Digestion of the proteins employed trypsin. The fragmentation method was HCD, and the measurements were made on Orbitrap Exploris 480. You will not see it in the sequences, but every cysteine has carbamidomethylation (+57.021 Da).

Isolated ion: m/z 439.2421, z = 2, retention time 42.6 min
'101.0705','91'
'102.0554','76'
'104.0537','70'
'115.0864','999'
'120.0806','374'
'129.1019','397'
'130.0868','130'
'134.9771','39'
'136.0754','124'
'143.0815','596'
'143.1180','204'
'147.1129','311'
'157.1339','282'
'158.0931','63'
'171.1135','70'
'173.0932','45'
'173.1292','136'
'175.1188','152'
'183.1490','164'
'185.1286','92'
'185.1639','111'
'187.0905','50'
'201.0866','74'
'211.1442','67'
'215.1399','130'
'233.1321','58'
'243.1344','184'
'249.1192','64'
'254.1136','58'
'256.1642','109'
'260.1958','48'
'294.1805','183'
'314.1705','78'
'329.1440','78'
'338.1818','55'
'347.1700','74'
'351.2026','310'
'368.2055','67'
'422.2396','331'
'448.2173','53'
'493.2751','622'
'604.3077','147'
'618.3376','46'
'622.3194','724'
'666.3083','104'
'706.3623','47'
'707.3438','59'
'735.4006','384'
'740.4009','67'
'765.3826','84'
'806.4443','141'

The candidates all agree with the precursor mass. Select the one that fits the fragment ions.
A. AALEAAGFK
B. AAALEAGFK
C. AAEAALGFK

AALEAAGFK, labeled A.

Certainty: almost certain
Fragment matches:
ion	m/z
Imm-E	102.0554
a2	115.0864
Imm-F	120.0806
y1-H2O	129.1019
y1-NH3	130.0868
b2	143.0815
y1	147.1129
int. AL-CO	157.1339
int. EA-CO	173.0932
int. AL	185.1286
int. EA	201.0866
int. LE-CO	215.1399
int. LE	243.1344
b3	256.1642
y2	294.1805
int. ALE	314.1705
int. EAAG	329.1440
int. AAGF	347.1700
y3	351.2026
y7++	368.2055
y4	422.2396
y5	493.2751
y6-H2O	604.3077
y6	622.3194
y7	735.4006
y8	806.4443